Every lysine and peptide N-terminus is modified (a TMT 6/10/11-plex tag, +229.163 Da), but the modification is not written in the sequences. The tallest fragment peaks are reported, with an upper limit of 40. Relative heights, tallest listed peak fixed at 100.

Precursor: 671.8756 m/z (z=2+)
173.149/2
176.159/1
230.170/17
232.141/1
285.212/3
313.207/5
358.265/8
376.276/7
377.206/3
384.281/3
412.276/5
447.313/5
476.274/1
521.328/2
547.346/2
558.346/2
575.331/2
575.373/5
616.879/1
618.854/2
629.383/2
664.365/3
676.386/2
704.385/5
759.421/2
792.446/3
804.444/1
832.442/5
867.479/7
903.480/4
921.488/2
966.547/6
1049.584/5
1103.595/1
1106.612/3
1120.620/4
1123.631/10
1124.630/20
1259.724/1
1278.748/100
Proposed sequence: M[+15.9949]VYEQAK (90%)
Modified residues: oxidation on M1; Molecular formula: C54[13C]8H101N11[15N]2O17S; Calculated monoisotopic mass: 1341.7368 Da; Mass error: -0.1 ppm; Bonds covered: 5 of 6; From protein: Niban apoptosis regulator 2 (NIBAN2, A0A8I3NCX0); Residues: 279-285
Assignments:
173.149/2 ?
176.159/1 ?
230.170/17 whole tag
232.141/1 ?
285.212/3 ?
313.207/5 ?
358.265/8 y1-H2O
376.276/7 y1
377.206/3 b1
384.281/3 ?
412.276/5 b2-CH4SO
447.313/5 y2
476.274/1 b2
521.328/2 ?
547.346/2 ?
558.346/2 y3-NH3
575.331/2 ?
575.373/5 y3
616.879/1 ?
618.854/2 ?
629.383/2 ?
664.365/3 ?
676.386/2 ?
704.385/5 b4-CH4SO
759.421/2 ?
792.446/3 ?
804.444/1 ?
832.442/5 b5-CH4SO
867.479/7 y5
903.480/4 b6-CH4SO
921.488/2 ?
966.547/6 y6
1049.584/5 ?
1103.595/1 ?
1106.612/3 ?
1120.620/4 ?
1123.631/10 ?
1124.630/20 ?
1259.724/1 ?
1278.748/100 ?

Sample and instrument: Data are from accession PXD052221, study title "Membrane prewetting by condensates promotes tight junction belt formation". Species of origin: Canis lupus familiaris. Experimental condition: strain: MDCK-II. The protease here was trypsin. Data acquired on Orbitrap Fusion Lumos.